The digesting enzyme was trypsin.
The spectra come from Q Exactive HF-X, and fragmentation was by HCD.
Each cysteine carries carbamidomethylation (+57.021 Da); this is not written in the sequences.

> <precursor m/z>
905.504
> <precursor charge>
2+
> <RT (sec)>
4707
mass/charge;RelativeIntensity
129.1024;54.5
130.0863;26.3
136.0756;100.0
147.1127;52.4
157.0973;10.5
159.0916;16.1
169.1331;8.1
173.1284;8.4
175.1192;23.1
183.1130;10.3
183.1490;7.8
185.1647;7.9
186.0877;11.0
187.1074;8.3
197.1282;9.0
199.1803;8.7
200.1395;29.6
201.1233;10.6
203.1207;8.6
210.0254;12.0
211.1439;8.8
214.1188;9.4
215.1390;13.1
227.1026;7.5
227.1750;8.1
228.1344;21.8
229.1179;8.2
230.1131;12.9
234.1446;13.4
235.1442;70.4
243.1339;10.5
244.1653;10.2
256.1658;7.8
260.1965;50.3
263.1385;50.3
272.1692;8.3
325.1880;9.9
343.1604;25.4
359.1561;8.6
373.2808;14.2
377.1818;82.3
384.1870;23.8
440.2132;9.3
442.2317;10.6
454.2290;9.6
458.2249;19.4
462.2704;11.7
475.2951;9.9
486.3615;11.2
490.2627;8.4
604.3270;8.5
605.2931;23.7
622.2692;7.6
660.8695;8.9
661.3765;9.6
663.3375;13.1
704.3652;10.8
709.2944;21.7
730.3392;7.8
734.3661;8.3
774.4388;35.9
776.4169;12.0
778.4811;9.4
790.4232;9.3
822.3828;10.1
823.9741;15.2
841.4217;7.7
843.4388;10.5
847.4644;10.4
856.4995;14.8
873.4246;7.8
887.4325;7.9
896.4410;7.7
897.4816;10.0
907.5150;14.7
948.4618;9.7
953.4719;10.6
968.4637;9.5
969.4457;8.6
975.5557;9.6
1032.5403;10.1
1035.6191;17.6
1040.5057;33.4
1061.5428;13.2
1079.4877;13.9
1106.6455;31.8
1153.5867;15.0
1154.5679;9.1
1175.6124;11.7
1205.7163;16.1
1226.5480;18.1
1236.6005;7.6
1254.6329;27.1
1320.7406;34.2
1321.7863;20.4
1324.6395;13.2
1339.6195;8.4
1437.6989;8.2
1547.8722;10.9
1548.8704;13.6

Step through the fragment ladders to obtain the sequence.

Neutral mass 1808.993 Da (precursor m/z 905.504, 2+).

y-ion ladder, read starting at the C-terminus, from H2O plus a proton (19.018):
y1 147.1127: +128.0949 = K
y2 260.1965: +113.0838 = L/I
y3 373.2808: +113.0843 = L/I
y4 486.3615: +113.0807 = L/I
y6 778.4811: +292.1196 = a gap, perhaps E + Y
y7 907.5150: +129.0339 = E
y8 1035.6191: +128.1041 = K
y9 1106.6455: +71.0264 = A
y10 1205.7163: +99.0708 = V
y11 1320.7406: +115.0243 = D
y13 1547.8722: +227.1316 = a gap, perhaps A + R, or L/I + N, or Q + V
Between the last y ion and the whole peptide (MH+): 262.13 = a gap, perhaps V + Y

b series, N-terminal end first, starting from the mass of a proton (1.007):
b2 263.1385: +262.1312 = a gap, perhaps V + Y
b3 377.1818: +114.0433 = N
b4 490.2627: +113.0809 = L/I
b5 605.2931: +115.0304 = D
b6 704.3652: +99.0721 = V
b 1032.5403: +328.1751 = a stretch that the mass alone does not identify
b 1324.6395: +292.0992 = a gap, perhaps E + Y

Sequence with mass gaps: [gap 262.1312]NLDVAKE[gap 292.0992]LLLK. Each L may be isoleucine.

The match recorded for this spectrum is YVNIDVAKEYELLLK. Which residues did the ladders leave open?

YV accounts for the 262.1312 gap (calc. 262.132).
YE accounts for the 292.0992 gap (calc. 292.106).
Whole peptide: calculated 1808.992 Da, measured 1808.993.

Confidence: 99%
Fragment annotation:
129.1024: y1-H2O
130.0863: y1-NH3
136.0756: imm Y
147.1127: y1
199.1803: internal LL-CO
200.1395: internal AK
201.1233: internal ID-CO
214.1188: internal VN
215.1390: internal EL-CO
227.1750: internal LL
228.1344: internal NI
229.1179: internal ID
235.1442: a2
243.1339: internal EL
260.1965: y2
263.1385: b2
343.1604: internal NID
373.2808: y3
377.1818: b3
442.2317: internal VNID
462.2704: a4
486.3615: y4
490.2627: b4
605.2931: b5
660.8695: y11^2
661.3765: y11^2 13C
704.3652: b6
774.4388: y13^2
778.4811: y6
823.9741: y14^2
907.5150: y7
1032.5403: b9
1035.6191: y8
1106.6455: y9
1205.7163: y10
1320.7406: y11
1324.6395: b11
1547.8722: y13
1548.8704: y13 13C